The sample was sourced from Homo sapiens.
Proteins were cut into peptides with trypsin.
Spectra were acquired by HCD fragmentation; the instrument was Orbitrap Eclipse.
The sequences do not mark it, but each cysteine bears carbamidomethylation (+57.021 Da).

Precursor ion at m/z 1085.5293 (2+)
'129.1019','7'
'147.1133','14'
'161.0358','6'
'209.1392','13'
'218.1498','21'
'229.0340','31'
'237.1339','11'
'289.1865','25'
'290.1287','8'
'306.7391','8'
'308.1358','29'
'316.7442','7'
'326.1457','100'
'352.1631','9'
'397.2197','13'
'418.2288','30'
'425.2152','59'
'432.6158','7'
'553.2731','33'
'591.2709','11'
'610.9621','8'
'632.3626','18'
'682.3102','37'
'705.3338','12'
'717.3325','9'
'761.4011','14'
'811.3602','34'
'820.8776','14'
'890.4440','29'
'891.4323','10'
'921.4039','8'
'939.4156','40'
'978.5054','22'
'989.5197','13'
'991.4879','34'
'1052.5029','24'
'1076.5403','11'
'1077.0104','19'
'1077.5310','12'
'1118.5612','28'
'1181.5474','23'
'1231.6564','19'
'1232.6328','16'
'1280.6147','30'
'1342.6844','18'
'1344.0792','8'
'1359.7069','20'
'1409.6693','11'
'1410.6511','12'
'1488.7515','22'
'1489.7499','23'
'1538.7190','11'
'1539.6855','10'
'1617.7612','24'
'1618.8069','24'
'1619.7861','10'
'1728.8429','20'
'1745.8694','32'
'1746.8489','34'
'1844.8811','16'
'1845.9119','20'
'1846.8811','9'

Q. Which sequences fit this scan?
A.
1) TSHVQEEQIEVEETIEAAK: firm, 99%

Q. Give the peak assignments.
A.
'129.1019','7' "y1-H2O"
'147.1133','14' "y1"
'161.0358','6' "?"
'209.1392','13' "internal-HV-CO"
'218.1498','21' "y2"
'229.0340','31' "?"
'237.1339','11' "internal-HV"
'289.1865','25' "y3"
'290.1287','8' "?"
'306.7391','8' "?"
'308.1358','29' "b3-H2O"
'316.7442','7' "?"
'326.1457','100' "b3"
'352.1631','9' "?"
'397.2197','13' "a4"
'418.2288','30' "y4"
'425.2152','59' "b4"
'432.6158','7' "?"
'553.2731','33' "b5"
'591.2709','11' "b10++"
'610.9621','8' "?"
'632.3626','18' "y6"
'682.3102','37' "b6"
'705.3338','12' "b12++"
'717.3325','9' "?"
'761.4011','14' "y7"
'811.3602','34' "b7"
'820.8776','14' "?"
'890.4440','29' "y8"
'891.4323','10' "?"
'921.4039','8' "b8-H2O"
'939.4156','40' "b8"
'978.5054','22' "?"
'989.5197','13' "y9"
'991.4879','34' "y17++"
'1052.5029','24' "b9"
'1076.5403','11' "parent-H2O++"
'1077.0104','19' "parent-NH3++"
'1077.5310','12' "?"
'1118.5612','28' "y10"
'1181.5474','23' "b10"
'1231.6564','19' "y11"
'1232.6328','16' "?"
'1280.6147','30' "b11"
'1342.6844','18' "y12-NH3"
'1344.0792','8' "?"
'1359.7069','20' "y12"
'1409.6693','11' "b12"
'1410.6511','12' "?"
'1488.7515','22' "y13"
'1489.7499','23' "y13 isotope"
'1538.7190','11' "b13"
'1539.6855','10' "?"
'1617.7612','24' "y14"
'1618.8069','24' "?"
'1619.7861','10' "?"
'1728.8429','20' "y15-NH3"
'1745.8694','32' "y15"
'1746.8489','34' "?"
'1844.8811','16' "y16"
'1845.9119','20' "?"
'1846.8811','9' "?"

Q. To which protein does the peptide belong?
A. Neurofilament light polypeptide (NEFL, P07196), residues 444 to 462.

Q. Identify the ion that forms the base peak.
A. You are looking at b3 at m/z 326.1457, which corresponds to the first 3 residues (TSH), charge 1+.